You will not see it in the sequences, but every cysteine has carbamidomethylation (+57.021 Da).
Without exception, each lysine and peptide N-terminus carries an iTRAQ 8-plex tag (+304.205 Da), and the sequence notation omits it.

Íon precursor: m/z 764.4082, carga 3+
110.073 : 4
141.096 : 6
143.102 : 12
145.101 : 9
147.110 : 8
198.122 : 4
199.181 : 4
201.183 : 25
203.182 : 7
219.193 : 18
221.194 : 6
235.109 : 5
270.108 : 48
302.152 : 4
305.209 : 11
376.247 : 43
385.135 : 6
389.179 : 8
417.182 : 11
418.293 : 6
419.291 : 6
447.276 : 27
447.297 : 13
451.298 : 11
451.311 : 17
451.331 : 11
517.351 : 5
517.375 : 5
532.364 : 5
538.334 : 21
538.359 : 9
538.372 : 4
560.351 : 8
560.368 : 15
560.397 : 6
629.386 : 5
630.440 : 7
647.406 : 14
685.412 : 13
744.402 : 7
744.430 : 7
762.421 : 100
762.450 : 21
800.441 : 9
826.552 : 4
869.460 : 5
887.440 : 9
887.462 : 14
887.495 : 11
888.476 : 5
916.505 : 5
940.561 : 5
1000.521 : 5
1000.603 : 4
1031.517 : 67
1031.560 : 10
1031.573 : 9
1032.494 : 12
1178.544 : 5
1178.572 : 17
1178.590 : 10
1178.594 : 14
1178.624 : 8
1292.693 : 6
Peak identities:
- y1 +K, 451.311
- y2 +S, 538.359
- y3 +F, 685.412
- y4 +D, 800.441
- y5 +S, 887.462
- b1 +A, 376.247
- b2 +A, 447.276
- b3 +L, 560.368
- b4 +S, 647.406
- b5 +D, 762.421
- b7 +PG, 916.505
- b8 +D, 1031.517
- b9 +F, 1178.594
- y5-H2O, 869.460
- b4-H2O, 629.386
- b5-H2O, 744.430
- a2, 419.291
- a3, 532.364
- int. DPG, 270.108
- int. DPGD, 385.135
- whole tag, 305.209
Ranked matches:
- AALSDPGDFLLSDFSK | secure
Precursor error: -12.2 ppm; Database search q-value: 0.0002; Residues whose order the peaks leave open: P6-G7

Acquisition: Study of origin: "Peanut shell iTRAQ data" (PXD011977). Material from Arachis hypogaea was analysed. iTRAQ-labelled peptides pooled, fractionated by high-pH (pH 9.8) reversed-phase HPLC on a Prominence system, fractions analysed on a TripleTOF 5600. The sample: run type: fraction series; material: shell; extract: high-pH reversed-phase peptide fraction; itraq channels: mixed treatment conditions. For digestion, trypsin was used. Instrument | TripleTOF 5600.